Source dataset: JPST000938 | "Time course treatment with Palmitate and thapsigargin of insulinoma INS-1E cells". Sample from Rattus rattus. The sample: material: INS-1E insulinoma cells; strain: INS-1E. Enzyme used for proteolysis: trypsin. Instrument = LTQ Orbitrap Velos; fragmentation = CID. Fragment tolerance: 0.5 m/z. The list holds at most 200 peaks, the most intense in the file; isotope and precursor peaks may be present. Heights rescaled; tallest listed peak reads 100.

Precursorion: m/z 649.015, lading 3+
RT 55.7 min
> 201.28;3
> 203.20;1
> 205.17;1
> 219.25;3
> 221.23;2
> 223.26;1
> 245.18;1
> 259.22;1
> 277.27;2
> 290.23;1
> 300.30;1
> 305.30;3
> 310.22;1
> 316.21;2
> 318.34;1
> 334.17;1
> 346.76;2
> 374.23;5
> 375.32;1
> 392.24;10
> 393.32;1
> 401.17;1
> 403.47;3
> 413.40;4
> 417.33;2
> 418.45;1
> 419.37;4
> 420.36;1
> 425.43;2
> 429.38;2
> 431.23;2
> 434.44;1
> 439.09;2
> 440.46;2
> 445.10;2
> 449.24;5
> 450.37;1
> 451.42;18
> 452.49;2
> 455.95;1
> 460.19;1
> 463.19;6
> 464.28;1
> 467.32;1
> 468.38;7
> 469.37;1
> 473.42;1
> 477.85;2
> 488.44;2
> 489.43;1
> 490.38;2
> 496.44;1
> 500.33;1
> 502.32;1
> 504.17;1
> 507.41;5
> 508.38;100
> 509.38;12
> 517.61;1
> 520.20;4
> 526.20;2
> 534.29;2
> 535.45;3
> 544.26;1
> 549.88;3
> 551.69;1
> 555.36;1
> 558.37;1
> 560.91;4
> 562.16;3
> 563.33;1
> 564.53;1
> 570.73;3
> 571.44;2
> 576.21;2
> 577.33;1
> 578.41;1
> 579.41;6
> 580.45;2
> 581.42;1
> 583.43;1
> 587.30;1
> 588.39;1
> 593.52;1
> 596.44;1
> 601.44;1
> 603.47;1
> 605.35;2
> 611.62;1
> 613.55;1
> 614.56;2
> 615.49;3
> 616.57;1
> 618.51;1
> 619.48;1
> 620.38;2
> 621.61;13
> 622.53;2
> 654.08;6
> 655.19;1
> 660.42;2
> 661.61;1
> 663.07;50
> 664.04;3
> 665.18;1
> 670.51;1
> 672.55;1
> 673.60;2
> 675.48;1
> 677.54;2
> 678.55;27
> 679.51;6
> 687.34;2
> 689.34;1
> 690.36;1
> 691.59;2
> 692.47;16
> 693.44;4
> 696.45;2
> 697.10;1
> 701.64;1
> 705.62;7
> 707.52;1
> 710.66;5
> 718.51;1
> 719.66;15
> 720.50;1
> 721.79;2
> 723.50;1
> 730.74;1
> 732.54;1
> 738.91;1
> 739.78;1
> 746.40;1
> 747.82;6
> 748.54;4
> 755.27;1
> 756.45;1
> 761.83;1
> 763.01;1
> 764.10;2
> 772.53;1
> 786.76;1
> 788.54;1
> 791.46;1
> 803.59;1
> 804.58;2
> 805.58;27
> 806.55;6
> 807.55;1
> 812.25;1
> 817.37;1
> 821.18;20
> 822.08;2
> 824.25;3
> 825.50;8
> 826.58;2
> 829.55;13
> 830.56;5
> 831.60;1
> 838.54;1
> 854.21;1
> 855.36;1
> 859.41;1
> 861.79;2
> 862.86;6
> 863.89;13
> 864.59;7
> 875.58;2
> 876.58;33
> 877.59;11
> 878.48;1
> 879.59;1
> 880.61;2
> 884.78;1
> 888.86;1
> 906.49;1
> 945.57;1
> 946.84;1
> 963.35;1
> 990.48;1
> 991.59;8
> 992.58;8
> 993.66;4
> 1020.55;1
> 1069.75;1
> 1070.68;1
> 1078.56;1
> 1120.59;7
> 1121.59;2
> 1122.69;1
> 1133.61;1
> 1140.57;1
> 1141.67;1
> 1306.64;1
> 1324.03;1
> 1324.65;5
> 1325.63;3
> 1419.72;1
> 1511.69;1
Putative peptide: [iTRAQ8plex]-NC[Carbamidomethyl]ILADEM[Oxidation]GLGK[iTRAQ8plex]
Reliability: very strong
Modifications: an iTRAQ 8-plex tag on the N-terminus, carbamidomethylation on C2, oxidation on M8 and an iTRAQ 8-plex tag on K12 | Molecular formula: C68[13C]14H141N21[15N]2O26S2 | Monoisotopic mass: 1944.0270 Da | Share of listed intensity explained: 54% | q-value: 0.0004 | Precursor neutral mass: 1944.023 Da | Residues the ladder does not order: none
Assignments: 451.42 (y1), 508.38 (y2), 621.61 (y3), 678.55 (y4), 825.50 (y5), 413.40 (y5++), 535.45 (y7++), 419.37 (b1), 579.41 (b2), 692.47 (b3), 805.58 (b4), 876.58 (b5), 991.59 (b6), 1120.59 (b7), 560.91 (b7++), 1324.65 (b9), 663.07 (b9++), 719.66 (b10++), 490.38 (y2-H2O), 420.36 (b1 13C), 452.49 (y1 13C), 509.38 (y2 13C), 580.45 (b2 13C), 622.53 (y3 13C), 679.51 (y4 13C), 693.44 (b3 13C), 806.55 (b4 13C), 826.58 (y5 13C), 877.59 (b5 13C), 1121.59 (b7 13C), 1325.63 (b9 13C)